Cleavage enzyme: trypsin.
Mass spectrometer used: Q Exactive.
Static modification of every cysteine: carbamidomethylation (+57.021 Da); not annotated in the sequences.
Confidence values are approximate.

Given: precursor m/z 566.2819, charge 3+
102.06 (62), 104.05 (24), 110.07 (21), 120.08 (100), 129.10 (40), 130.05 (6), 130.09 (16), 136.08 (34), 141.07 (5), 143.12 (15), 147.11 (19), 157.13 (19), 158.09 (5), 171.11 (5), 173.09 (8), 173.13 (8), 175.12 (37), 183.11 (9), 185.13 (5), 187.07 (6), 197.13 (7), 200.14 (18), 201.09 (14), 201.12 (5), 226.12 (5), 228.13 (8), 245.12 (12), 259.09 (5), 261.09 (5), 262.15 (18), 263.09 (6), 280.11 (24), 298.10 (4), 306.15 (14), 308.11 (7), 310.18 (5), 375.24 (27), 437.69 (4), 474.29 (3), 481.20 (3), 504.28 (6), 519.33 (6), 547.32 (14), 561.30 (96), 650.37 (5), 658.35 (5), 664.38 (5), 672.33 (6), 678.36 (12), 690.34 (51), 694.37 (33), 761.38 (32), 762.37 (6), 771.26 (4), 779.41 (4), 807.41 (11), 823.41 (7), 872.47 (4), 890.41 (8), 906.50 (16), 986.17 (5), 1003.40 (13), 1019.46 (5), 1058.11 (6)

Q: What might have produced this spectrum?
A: KITGFMEEAEGELSR, probability 0.99

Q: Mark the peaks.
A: [(102.06, "Imm-E"), (104.05, "Imm-M"), (120.08, "Imm-F"), (158.09, "y1-NH3+"), (173.09, "int EA-CO"), (173.13, "int LS-CO"), (175.12, "y1+"), (183.11, "int LS-H2O"), (187.07, "int EG"), (201.09, "int EA"), (201.12, "int LS"), (245.12, "y2-NH3+"), (259.09, "int EE"), (261.09, "int ME"), (262.15, "y2+"), (306.15, "int TGF"), (375.24, "y3+"), (504.28, "y4+"), (519.33, "a5+"), (547.32, "b5+"), (561.30, "y5+"), (650.37, "a6+"), (672.33, "y6-H2O+"), (678.36, "b6+"), (690.34, "y6+"), (761.38, "y7+"), (779.41, "a7+"), (807.41, "b7+"), (890.41, "y8+"), (1019.46, "y9+")]

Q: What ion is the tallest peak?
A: The peak at m/z 120.08 is the ion Imm-F, which here means the immonium ion of phenylalanine.

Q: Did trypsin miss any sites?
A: missed=1; after K1.

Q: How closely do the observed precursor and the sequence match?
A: Calculated m/z: 566.2785; error: +5.9 ppm.

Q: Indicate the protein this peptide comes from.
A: Trypsin domain-containing protein (TPE_2799, S6A5D3, Treponema pedis), residues 36 to 50.